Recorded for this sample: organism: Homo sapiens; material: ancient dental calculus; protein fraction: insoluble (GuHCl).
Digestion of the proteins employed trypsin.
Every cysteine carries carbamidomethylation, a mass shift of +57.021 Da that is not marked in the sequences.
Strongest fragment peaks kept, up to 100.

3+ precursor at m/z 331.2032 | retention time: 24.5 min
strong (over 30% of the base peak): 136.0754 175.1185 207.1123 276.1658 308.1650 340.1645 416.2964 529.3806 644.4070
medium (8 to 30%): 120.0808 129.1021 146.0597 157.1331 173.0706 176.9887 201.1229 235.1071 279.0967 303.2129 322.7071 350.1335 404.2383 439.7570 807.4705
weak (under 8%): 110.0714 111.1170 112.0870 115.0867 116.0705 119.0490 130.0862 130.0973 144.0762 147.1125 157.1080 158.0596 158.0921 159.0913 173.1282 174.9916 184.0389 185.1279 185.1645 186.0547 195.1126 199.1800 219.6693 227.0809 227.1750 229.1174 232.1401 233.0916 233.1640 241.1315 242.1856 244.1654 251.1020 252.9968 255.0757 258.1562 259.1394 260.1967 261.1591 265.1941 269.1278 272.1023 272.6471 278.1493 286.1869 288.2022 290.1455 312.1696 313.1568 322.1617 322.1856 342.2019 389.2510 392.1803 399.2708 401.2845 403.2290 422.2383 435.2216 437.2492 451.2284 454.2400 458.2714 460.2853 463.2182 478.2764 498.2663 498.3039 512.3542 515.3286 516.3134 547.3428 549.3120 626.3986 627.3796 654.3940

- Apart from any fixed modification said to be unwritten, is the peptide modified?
  No.

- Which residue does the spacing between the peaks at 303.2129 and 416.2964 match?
  The distance between the peaks is 113.0835, which fits the residue mass of leucine or isoleucine (L/I), 113.0841.

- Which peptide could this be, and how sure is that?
  LAYDILKR
ID confidence: confident

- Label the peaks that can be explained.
  112.0870 immonium R-NH3, 136.0754 immonium Y, 157.1080 y1-H2O+, 157.1331 a2+, 158.0921 y1-NH3+, 175.1185 y1+, 185.1279 b2+, 199.1800 internal-IL-CO, 201.1229 internal-DI-CO, 207.1123 internal-AY-CO, 227.1750 internal-IL, 229.1174 internal-DI, 235.1071 internal-AY, 242.1856 internal-LK, 251.1020 internal-YD-CO, 265.1941 y4++, 279.0967 internal-YD, 286.1869 y2-NH3+, 303.2129 y2+, 322.7071 y5++, 342.2019 internal-DIL, 350.1335 internal-AYD, 392.1803 internal-YDI, 399.2708 y3-NH3+, 404.2383 y6++, 416.2964 y3+, 435.2216 a4+, 439.7570 y7++, 463.2182 b4+, 512.3542 y4-NH3+, 529.3806 y4+, 626.3986 y5-H2O+, 627.3796 y5-NH3+, 644.4070 y5+, 807.4705 y6+

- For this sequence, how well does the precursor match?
  The computed m/z is 331.2027; the error is therefore +1.6 ppm.

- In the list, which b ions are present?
  b2 and b4.

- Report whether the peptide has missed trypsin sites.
  1: after K7.

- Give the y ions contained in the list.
  y1, y2, y3, y4, y5, y6 and y7.